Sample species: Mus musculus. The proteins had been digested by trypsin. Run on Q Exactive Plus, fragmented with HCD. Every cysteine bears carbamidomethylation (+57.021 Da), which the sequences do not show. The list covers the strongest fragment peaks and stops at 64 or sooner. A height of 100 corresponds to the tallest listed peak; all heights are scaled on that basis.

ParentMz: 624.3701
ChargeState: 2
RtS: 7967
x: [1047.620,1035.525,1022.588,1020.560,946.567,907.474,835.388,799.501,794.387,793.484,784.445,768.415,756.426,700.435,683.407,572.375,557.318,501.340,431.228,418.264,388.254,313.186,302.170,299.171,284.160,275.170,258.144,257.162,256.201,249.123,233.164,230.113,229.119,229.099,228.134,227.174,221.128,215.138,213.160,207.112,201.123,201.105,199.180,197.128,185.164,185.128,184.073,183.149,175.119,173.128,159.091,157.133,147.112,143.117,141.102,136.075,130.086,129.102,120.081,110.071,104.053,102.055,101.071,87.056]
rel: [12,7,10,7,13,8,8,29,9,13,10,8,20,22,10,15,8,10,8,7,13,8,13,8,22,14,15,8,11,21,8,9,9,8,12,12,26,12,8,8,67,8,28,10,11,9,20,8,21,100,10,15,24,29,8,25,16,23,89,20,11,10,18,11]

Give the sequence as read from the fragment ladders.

From precursor m/z 624.3701 and charge 2+, the neutral mass comes to 1246.726 Da.

The y series is read from the C-terminus and starts from water plus a proton (19.018):
y1 147.112: +128.094 = K
y2 275.170: +128.058 = Q
y3 388.254: +113.084 = L/I
y4 501.340: +113.086 = L/I
y5 572.375: +71.035 = A
y6 700.435: +128.060 = Q
y7 799.501: +99.066 = V
y8 946.567: +147.066 = F
y9 1047.620: +101.053 = T
MH+ - last y ion: 200.11 = a gap that may be L/I + S, or T + V (this step gives no order)

We read the b series from the N-terminus, starting from a proton (1.007):
b2 201.123: +200.116 = a gap that may be L/I + S, or T + V (this step gives no order)
b3 302.170: +101.047 = T

That gives <200.116>TFVQALLQK; these steps do not settle the rest. L = Leu or Ile.

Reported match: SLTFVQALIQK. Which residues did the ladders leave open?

200.116: SL, 200.116 by calculation
Peptide mass: 1246.729 Da (calculated).

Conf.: very high, 99%
Peak assignments:
immonium Q: 101.071
immonium F: 120.081
y1-H2O: 129.102
y1-NH3: 130.086
y1: 147.112
int AL-CO: 157.133
a2: 173.128
int AL: 185.128
int LT-H2O: 197.128
int LI-CO: 199.180
b2: 201.123
int LT: 215.138
int TF-CO: 221.128
int LI: 227.174
int VQ: 228.134
int TF: 249.123
y2-H2O: 257.162
y2-NH3: 258.144
y2: 275.170
b3-H2O: 284.160
int VQA: 299.171
b3: 302.170
int QAL: 313.186
y3: 388.254
b4-H2O: 431.228
y4: 501.340
y5: 572.375
y6-NH3: 683.407
y6: 700.435
y7: 799.501
y8: 946.567
y9: 1047.620